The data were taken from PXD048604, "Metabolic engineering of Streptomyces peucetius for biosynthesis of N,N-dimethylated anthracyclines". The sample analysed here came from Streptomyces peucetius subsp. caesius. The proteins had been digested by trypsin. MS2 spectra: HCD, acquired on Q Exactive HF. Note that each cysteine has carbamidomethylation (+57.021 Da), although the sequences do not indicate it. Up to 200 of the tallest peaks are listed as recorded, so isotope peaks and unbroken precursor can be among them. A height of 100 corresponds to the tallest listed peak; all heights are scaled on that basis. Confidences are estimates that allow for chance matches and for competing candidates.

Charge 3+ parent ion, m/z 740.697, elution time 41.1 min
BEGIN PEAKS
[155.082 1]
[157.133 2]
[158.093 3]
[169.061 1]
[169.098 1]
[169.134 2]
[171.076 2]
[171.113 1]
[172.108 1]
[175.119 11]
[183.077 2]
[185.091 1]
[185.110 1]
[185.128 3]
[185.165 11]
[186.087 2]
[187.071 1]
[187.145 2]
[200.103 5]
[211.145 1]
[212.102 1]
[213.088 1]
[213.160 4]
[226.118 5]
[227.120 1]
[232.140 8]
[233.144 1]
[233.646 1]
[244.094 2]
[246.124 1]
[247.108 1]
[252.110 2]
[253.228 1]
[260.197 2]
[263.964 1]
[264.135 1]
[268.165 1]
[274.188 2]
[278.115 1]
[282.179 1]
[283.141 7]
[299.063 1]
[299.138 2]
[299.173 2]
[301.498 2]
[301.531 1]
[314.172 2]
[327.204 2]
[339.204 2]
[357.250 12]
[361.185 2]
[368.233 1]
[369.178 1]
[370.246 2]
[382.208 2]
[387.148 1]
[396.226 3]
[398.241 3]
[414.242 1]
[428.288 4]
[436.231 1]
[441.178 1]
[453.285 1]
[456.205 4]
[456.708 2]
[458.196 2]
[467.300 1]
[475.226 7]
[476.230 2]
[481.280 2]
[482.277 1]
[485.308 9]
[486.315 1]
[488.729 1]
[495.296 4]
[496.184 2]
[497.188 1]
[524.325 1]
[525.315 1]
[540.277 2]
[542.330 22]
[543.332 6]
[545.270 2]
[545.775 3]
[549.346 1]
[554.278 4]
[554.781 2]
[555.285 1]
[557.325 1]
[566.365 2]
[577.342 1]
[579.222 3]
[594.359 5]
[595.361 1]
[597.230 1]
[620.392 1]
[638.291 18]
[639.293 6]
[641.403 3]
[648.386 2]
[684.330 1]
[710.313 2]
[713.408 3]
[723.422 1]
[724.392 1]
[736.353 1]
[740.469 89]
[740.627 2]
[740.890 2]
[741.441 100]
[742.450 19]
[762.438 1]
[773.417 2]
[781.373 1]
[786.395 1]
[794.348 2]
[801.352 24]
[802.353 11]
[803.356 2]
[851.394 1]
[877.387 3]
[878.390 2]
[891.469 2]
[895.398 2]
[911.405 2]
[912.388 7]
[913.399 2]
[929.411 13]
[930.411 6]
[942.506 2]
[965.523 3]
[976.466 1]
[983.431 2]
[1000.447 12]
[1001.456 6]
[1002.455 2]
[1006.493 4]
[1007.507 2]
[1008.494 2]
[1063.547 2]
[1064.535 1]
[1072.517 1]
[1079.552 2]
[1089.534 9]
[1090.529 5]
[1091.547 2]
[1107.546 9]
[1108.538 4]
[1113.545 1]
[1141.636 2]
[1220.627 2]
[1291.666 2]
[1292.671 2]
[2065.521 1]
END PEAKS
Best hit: LVNAIHNEDTLAQYYNEGR
Probability: 99%
Other contenders: none
PTMs: none; Bonds covered: 15 of 18; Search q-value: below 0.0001; Species: Streptomyces peucetius; Precursor neutral mass: 2219.069 Da; Residues whose order the peaks leave open: L1-V2, I5-H6, N7-E8
Fragment assignments: 157.133: AI-CO internal; 158.093: y1-NH3; 169.061: EG-H2O internal; 172.108: AQ-CO internal; 175.119: y1; 185.128: AI internal; 185.165: a2; 186.087: NA internal; 187.071: EG internal; 200.103: AQ internal; 213.160: b2; 232.140: y2; 233.144: y2+i; 244.094: NE internal; 252.110: HN internal; 278.115: YN internal; 299.173: NAI internal; 327.204: b3; 361.185: y3; 370.246: a4; 398.241: b4; 436.231: NAIH internal; 441.178: YYN internal; 456.205: y7-H2O(2+); 456.708: y7-H2O(2+)+i; 458.196: y4-NH3; 475.226: y4; 476.230: y4+i; 545.270: b10-H2O(2+); 545.775: b10-H2O(2+)+i; 554.278: b10(2+); 554.781: b10(2+)+i; 555.285: b10(2+)+2i; 620.392: a6; 638.291: y5; 639.293: y5+i; 648.386: b6; 801.352: y6; 802.353: y6+i; 803.356: y6+2i; 891.469: b8; 911.405: y7-H2O; 912.388: y7-NH3; 913.399: y7-NH3+i; 929.411: y7; 930.411: y7+i; 983.431: y8-NH3; 1000.447: y8; 1001.456: y8+i; 1002.455: y8+2i; 1006.493: b9; 1079.552: a10; 1089.534: b10-H2O; 1090.529: b10-H2O+i; 1107.546: b10; 1113.545: y9; 1220.627: b11; 1291.666: b12; 1292.671: b12+i